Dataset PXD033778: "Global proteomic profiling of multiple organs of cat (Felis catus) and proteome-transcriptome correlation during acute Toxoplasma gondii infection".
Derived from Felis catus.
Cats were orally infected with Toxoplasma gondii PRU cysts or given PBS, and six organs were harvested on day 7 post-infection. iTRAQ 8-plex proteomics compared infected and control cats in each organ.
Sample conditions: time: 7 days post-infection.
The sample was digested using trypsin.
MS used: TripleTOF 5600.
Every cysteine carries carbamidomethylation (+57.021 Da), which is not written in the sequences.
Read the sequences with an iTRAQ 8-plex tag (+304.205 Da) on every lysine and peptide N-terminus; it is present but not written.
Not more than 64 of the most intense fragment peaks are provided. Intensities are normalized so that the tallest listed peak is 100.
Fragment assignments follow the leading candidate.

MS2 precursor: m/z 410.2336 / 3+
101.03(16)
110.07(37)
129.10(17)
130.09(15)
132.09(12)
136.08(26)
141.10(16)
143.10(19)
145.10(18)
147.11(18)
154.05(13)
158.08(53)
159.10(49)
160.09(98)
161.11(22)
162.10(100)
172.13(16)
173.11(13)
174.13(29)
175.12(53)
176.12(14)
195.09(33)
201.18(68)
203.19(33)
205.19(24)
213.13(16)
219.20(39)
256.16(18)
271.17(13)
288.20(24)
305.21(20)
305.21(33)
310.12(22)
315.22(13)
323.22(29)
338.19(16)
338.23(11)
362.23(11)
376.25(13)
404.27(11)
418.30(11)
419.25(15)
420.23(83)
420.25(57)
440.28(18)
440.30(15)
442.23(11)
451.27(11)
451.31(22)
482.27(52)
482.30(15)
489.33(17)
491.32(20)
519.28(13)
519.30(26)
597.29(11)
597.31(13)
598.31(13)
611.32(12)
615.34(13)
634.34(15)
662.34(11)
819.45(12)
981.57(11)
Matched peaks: 175.12 [y1 +R], 288.20 [y2 +L], 213.13 [y3(2+) +H], 482.27 [y4 +G], 597.31 [y5 +D], 420.23 [b1 +D], 519.30 [b2 +V], 491.32 [a2], 310.12 [DGH internal], 110.07 [immonium H], 305.21 [tag ion]
Candidate sequences:
1) DVLDGHLR (99%)
Mods: only the fixed ones
Precursor mass error: -7.2 ppm
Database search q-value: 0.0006
Order not shown by the fragments: none